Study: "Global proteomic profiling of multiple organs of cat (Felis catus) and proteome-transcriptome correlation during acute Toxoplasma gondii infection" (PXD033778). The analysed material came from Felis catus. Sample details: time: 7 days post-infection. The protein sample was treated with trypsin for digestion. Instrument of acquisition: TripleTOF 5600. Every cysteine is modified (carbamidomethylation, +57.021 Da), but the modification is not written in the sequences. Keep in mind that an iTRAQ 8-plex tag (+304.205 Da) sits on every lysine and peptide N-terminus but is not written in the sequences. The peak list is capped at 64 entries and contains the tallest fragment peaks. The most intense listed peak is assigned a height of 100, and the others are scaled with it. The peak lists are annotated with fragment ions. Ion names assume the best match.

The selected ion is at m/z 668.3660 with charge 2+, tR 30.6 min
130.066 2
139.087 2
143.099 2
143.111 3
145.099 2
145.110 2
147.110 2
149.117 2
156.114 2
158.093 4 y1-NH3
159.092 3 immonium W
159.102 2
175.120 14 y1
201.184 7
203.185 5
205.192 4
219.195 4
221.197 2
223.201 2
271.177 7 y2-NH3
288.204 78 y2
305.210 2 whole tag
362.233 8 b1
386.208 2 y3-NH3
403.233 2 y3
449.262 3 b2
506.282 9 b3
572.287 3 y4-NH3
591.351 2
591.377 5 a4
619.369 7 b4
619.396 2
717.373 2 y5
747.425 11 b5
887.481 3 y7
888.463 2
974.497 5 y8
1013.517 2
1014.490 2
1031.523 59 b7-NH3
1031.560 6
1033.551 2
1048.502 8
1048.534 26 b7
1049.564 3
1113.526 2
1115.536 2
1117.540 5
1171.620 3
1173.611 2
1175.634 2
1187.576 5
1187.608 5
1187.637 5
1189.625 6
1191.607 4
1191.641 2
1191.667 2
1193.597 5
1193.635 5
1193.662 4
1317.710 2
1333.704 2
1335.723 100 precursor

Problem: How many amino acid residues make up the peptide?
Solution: Its length is 9 residues.

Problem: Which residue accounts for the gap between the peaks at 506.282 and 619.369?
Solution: The gap equals 113.087 and corresponds to leucine or isoleucine (L/I), which has a residue mass of 113.084.

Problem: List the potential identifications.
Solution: GSGIQWDLR
Posterior probability: 99%